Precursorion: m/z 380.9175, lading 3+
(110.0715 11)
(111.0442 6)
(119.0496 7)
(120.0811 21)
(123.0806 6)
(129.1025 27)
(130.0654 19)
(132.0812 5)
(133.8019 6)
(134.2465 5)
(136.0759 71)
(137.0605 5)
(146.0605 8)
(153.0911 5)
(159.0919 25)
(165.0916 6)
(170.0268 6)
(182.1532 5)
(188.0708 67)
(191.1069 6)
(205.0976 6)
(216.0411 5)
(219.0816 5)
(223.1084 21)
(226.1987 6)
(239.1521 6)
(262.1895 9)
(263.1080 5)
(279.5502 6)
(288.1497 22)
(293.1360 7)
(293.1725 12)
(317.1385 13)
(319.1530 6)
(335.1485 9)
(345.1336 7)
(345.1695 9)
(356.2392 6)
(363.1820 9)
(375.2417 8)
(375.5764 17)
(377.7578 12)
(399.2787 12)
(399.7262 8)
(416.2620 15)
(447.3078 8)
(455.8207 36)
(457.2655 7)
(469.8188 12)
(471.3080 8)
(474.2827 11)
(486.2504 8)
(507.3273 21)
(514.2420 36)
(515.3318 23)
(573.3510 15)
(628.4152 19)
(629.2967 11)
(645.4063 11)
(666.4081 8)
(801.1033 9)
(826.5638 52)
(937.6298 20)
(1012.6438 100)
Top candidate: KARVIVIRW (0.99)
Molecular formula: C54H93N17O10
Share of listed intensity explained: 18%
Protein match: Ral GTPase-activating protein subunit alpha-1 (RALGAPA1, Q6GYQ0)
Taxon: Homo sapiens
Neutral mass: 1139.731 Da
Order not fixed by the main ion series: V4-I5, I7-R8
Assignments:
ion	m/z
y1	205.0976
y3	474.2827
y4	573.3510
y7++	471.3080
y8	1012.6438
b3	356.2392
p-NH3+++	375.2417
imm(W)	159.0919
Probably mixed in: RMPELVRQL, 3+, precursor 381.22. Ions: b2 288.1497, y3 416.2620, b4 514.2420, y4 515.3318, y5 628.4152

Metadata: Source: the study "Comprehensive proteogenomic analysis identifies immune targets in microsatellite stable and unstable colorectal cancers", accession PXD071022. The sample under study is from Homo sapiens. The samples were not digested with a protease. Measured on Orbitrap Ascend.